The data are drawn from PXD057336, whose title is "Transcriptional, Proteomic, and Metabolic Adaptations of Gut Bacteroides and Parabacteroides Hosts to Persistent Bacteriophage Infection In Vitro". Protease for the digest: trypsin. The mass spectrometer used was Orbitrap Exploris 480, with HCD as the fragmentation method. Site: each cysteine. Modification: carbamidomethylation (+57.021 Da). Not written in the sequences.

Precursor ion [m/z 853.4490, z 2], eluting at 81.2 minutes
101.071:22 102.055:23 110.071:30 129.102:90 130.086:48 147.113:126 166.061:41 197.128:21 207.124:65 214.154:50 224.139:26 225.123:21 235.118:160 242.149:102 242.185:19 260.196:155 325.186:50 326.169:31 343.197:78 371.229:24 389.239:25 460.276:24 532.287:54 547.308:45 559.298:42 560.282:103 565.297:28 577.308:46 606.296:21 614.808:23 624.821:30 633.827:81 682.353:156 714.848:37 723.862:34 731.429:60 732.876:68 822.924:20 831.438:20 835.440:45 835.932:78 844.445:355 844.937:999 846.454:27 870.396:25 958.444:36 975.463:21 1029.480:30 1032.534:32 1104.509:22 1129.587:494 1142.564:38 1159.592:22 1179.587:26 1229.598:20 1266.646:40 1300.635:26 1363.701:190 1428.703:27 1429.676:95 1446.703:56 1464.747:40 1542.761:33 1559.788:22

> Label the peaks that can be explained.
147.113 y1 +K; 260.196 y2 +L; 389.239 y3 +E; 460.276 y4 +A; 547.308 y5 +S; 731.429 y7 +AL; 846.454 y8 +D; 1032.534 y9 +W; 1129.587 y10 +P; 565.297 y10^2; 1266.646 y11 +H; 633.827 y11^2; 1363.701 y12 +P; 682.353 y12^2; 1464.747 y13 +T; 732.876 y13^2; 242.149 b2 +QL; 343.197 b3 +T; 577.308 b5 +PH; 975.463 b8 +PWD; 1159.592 b10 +AL; 1446.703 b13 +SAE; 1559.788 b14 +L; 129.102 y1-18; 130.086 y1-17; 242.185 y2-18; 371.229 y3-18; 624.821 y11-18^2; 224.139 b2-18; 225.123 b2-17; 325.186 b3-18; 326.169 b3-17; 559.298 b5-18; 560.282 b5-17; 958.444 b8-17; 1029.480 b9-17; 1142.564 b10-17; 1229.598 b11-17; 614.808 b11-18^2; 1300.635 b12-17; 1429.676 b13-17; 714.848 b13-18^2; 1542.761 b14-17; 101.071 a1; 214.154 a2; 844.445 prec-18^2; 844.937 prec-17^2; 207.124 internal-PH-28; 235.118 internal-PH; 102.055 E immonium; 110.071 H immonium

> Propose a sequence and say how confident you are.
#1 QLTPHPWDALSAELK | 0.99